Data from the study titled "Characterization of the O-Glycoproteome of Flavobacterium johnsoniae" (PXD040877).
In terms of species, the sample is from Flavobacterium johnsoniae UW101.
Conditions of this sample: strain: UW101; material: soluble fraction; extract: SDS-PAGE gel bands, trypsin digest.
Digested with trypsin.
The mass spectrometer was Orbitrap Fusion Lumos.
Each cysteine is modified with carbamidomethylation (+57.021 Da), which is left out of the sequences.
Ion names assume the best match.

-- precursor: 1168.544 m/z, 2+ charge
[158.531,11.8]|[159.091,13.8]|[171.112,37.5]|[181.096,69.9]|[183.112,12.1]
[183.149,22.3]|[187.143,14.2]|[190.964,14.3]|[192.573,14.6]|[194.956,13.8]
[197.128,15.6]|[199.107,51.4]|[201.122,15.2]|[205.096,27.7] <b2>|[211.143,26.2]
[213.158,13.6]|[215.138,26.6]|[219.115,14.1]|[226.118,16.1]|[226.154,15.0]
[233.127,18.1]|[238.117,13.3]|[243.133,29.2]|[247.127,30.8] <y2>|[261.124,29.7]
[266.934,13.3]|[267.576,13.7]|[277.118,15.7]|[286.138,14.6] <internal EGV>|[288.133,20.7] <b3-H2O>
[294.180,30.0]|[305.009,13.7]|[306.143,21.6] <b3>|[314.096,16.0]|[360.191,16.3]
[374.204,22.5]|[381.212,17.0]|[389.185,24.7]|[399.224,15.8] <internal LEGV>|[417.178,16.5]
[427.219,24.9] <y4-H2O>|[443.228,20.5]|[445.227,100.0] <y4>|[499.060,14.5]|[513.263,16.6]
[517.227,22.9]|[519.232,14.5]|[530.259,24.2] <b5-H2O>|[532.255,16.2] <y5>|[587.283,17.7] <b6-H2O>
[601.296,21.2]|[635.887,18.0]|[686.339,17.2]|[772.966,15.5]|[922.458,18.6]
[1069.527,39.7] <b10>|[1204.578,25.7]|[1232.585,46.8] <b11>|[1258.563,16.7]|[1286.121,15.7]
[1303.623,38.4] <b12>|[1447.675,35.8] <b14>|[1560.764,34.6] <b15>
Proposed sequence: FGTLEGVLDHYASGIEDSPTLD 90%
Chemical formula: C103H154N24O38
Monoisotopic mass: 2335.0856 Da
Explained intensity: 35%
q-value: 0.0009
Taxon: Flavobacterium johnsoniae
Observed mass: 2335.073 Da